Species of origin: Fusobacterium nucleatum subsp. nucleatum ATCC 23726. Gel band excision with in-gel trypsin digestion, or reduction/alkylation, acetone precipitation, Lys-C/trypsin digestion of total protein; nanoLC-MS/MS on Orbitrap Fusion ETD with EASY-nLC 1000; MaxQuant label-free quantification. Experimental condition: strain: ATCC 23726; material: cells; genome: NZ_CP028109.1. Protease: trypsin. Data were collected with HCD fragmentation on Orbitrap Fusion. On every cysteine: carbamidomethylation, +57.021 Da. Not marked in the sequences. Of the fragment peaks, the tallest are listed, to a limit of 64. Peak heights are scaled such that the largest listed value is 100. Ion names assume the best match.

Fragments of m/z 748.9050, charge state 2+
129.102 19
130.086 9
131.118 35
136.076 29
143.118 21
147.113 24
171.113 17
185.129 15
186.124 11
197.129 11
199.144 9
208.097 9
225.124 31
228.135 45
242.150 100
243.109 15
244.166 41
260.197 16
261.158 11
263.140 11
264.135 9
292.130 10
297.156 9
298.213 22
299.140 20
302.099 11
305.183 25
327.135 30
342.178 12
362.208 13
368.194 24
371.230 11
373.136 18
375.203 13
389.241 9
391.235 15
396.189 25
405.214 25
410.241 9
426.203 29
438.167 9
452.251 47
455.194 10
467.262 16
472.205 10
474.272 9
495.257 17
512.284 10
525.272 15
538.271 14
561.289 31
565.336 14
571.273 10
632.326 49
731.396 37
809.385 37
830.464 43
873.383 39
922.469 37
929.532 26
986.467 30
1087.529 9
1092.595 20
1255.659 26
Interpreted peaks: {"y1 +K": 147.113, "y2 +I": 260.197, "y3 +E": 389.241, "y5 +GD": 561.289, "y6 +A": 632.326, "y7 +V": 731.396, "y8 +V": 830.464, "y9 +V": 929.532, "y10 +Y": 1092.595, "y11 +Y": 1255.659, "b2 +IQ": 242.150, "b3 +Y": 405.214, "y1-18": 129.102, "y1-17": 130.086, "y3-18": 371.230, "b2-17": 225.124, "VAG internal": 228.135, "VVV internal": 298.213, "GDE internal": 302.099, "YVV internal": 362.208, "AGDE internal": 373.136, "YYV internal": 426.203, "QYY internal": 455.194, "YYVV internal": 525.272, "immonium Y": 136.076}
ID: IQYYVVVAGDEIK (firm, 99%)
Molecular formula: C70H109N15O21 | Explained intensity: 48% | From protein: MORN repeat protein (HMPREF0397_1313, D5RDM8) | Observed mass: 1495.795 Da | Order not shown by the fragments: I1-Q2, G9-D10